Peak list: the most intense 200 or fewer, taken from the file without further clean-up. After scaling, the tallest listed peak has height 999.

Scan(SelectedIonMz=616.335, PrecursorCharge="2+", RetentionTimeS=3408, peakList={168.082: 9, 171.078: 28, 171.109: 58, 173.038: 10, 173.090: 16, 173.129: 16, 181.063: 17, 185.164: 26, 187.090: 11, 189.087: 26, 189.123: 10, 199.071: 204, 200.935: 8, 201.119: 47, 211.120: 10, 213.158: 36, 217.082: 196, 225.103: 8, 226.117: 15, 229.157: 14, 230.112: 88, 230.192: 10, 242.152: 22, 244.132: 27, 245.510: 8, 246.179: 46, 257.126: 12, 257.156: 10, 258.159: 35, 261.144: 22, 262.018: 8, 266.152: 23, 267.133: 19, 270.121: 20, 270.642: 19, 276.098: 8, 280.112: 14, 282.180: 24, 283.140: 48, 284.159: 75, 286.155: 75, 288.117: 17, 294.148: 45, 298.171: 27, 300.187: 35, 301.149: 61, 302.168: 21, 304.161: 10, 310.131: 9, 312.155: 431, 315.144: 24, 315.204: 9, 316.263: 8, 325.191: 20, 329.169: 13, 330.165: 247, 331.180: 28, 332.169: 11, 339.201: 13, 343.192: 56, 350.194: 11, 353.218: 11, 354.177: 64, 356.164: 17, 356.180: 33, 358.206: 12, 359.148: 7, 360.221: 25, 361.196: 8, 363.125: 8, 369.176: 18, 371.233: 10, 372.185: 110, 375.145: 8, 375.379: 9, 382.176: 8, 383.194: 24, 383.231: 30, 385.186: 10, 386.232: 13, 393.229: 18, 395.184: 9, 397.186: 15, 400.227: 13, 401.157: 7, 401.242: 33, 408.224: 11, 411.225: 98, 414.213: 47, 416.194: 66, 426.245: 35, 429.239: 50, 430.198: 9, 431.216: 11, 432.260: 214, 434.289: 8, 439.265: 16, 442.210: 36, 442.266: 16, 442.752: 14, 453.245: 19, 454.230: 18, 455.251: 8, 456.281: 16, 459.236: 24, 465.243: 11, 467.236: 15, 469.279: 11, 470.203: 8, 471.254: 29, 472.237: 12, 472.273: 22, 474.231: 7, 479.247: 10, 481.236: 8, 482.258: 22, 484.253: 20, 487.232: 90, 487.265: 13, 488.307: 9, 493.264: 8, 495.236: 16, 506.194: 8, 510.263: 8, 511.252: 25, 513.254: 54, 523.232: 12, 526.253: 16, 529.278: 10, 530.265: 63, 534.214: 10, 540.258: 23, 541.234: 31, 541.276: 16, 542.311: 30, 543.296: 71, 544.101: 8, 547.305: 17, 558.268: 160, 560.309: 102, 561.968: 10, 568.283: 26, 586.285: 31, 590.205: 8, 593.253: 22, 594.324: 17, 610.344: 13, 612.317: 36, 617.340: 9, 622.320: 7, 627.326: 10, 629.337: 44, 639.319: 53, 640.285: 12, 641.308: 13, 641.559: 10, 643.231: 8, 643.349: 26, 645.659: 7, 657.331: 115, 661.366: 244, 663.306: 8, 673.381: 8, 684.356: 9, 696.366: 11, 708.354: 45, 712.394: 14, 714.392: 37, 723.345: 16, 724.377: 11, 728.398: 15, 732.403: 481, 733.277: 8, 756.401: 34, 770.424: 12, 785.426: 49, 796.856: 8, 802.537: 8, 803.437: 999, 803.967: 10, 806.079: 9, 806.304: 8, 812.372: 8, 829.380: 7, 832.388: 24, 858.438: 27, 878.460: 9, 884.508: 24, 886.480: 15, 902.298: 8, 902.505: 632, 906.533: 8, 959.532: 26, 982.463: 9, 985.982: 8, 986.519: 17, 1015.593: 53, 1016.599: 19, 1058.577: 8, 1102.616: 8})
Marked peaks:
173.090,AT internal
185.164,IV-CO internal
189.087,a2
199.071,b2-H2O
213.158,IV internal
217.082,b2
229.157,y2-NH3
230.112,TQ internal
242.152,VAA internal
246.179,y2
258.159,WV-CO internal
283.140,ATQ-H2O internal
286.155,WV internal
301.149,ATQ internal
302.168,a3
312.155,b3-H2O
315.144,QW internal
330.165,b3
372.185,AATQ internal
401.242,a4
411.225,b4-H2O
414.213,QWV internal
416.194,TQW internal
429.239,b4
432.260,y3
442.752,y8-H2O 2+
482.258,b5-H2O
487.232,ATQW internal
542.311,y4-H2O
543.296,y4-NH3
643.349,y5-H2O
661.366,y5
714.392,y6-H2O
732.403,y6
785.426,y7-H2O
803.437,y7
902.505,y8
1015.593,y9
1016.599,y9 M+1
1102.616,y10
Candidates:
1) ESIVAATQWVK, 0.99
PTMs: none
Molecular formula: C56H90N14O17
Calculated mass: 1230.6608 Da
Intensity explained: 62%
Backbone bonds with an ion: 8 of 10
Neutral mass: 1230.655 Da
Residues whose order the peaks leave open: T7-Q8, V10-K11

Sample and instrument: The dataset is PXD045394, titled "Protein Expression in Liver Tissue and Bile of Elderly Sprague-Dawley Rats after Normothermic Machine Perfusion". Species of origin: Rattus norvegicus. The sample: strain: Sprague-Dawley; material: liver tissue. Protein digestion was performed with trypsin. Instrument = impact II.